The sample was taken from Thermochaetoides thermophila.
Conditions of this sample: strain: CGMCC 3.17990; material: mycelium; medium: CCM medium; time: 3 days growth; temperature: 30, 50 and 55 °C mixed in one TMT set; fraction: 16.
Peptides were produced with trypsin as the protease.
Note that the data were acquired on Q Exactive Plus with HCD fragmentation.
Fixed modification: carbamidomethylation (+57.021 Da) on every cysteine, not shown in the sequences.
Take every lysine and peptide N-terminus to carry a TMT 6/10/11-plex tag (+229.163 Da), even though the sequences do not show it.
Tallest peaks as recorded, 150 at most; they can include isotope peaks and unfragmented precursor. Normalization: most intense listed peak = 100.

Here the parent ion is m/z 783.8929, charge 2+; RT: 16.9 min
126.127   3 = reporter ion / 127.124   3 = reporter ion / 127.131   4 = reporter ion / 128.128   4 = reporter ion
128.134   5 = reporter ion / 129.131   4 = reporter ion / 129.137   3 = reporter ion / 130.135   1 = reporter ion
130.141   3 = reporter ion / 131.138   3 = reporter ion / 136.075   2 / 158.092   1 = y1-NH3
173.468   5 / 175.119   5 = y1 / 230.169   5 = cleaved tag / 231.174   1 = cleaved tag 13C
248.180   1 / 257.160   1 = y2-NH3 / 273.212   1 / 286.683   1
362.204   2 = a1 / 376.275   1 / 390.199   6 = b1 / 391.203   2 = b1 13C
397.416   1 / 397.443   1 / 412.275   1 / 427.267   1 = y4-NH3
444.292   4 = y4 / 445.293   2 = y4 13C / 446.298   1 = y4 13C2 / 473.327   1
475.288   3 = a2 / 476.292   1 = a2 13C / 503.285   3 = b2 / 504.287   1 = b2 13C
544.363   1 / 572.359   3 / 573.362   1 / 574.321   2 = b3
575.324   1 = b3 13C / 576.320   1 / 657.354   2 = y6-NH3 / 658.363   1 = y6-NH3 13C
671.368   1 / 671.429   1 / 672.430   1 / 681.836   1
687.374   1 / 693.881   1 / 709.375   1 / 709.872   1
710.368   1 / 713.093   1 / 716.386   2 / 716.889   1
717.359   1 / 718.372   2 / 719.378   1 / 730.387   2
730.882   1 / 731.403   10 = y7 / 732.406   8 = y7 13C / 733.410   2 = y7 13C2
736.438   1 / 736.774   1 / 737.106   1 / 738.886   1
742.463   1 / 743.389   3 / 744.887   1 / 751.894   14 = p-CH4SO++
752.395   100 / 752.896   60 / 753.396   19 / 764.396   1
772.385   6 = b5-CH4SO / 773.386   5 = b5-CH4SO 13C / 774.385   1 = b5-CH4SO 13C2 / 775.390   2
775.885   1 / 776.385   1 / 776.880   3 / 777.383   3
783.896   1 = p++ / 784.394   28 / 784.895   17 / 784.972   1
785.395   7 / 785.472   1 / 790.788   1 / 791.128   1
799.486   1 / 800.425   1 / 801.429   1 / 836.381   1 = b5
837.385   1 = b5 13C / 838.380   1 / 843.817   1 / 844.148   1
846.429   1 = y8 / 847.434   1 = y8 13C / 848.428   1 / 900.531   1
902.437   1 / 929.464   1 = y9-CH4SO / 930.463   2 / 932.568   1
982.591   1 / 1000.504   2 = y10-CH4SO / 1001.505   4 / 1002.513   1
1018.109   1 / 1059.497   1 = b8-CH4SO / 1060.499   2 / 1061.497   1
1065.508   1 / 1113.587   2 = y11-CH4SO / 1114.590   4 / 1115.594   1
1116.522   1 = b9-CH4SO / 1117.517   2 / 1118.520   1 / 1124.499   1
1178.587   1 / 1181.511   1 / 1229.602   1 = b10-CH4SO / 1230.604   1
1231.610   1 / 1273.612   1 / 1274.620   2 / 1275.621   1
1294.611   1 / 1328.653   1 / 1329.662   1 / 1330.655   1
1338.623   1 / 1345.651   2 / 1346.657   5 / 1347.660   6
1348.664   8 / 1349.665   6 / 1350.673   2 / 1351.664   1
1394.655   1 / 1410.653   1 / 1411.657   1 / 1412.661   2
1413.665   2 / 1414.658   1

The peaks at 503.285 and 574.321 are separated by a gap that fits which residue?
The interval measures 71.036 and matches alanine (A), residue mass 71.037.

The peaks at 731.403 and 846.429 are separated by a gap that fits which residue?
The step is 115.026; aspartate (D) has residue mass 115.027 and matches it.

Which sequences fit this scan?
CIAM[+15.9949]DGTEGLVR
Match probability: 99%
Close rivals: none close

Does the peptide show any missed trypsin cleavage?
It has none.

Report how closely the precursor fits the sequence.
The computed m/z is 783.8945; the error is therefore -2.0 ppm.